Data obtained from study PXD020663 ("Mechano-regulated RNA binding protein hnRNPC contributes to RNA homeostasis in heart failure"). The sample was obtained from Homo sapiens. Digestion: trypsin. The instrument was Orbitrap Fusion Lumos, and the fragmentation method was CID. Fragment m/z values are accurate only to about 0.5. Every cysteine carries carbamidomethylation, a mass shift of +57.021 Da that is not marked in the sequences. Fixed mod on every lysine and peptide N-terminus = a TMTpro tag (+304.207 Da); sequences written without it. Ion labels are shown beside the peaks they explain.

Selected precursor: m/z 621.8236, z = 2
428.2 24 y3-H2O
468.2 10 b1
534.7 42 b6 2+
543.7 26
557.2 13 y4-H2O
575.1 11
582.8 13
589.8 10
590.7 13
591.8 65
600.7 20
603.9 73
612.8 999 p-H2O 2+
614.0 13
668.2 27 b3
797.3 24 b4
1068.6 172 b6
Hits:
#1 YAEERDR (low)
#2 YAEEDRR (very low)
Precursor neutral mass: 1241.633 Da